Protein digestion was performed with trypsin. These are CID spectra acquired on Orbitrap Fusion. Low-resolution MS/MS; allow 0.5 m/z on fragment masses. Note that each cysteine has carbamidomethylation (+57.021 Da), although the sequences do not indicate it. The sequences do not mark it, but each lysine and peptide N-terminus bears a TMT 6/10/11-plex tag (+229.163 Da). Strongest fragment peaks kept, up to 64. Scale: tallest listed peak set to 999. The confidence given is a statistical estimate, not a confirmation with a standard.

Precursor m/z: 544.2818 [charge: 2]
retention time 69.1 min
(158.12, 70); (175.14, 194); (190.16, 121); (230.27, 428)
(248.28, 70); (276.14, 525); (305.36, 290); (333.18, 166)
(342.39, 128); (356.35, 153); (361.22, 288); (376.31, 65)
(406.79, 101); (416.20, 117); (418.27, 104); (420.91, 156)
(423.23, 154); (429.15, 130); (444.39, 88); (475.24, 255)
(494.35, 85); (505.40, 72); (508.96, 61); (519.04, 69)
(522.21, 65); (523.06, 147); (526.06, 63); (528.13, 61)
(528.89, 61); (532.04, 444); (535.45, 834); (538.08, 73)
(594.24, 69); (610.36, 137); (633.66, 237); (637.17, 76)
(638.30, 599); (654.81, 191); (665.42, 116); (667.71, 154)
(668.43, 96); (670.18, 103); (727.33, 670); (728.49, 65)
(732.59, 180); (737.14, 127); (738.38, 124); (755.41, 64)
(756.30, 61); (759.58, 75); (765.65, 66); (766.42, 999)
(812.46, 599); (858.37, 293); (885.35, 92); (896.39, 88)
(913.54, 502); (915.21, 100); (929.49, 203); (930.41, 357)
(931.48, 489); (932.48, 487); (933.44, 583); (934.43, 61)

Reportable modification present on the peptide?
None to report.

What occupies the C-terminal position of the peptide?
It is arginine (R).

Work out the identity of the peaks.
b_5 at 766.42, p-H2O^2 at 535.45, y_6 at 727.33, b_4 at 638.30, b_6 at 913.54, b_1 at 361.22, b_3 at 475.24, y_1 at 175.14, a_1 at 333.18, a_4 at 610.36, b_2 at 418.27, b_6-NH3 at 896.39, y_1-NH3 at 158.12, y_6 iso1 at 728.49

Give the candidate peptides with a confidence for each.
{"MGGYQFR": "99%"}

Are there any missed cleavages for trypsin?
It has none.

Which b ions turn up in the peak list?
b1, b2, b3, b4, b5 and b6.

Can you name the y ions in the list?
y1 and y6.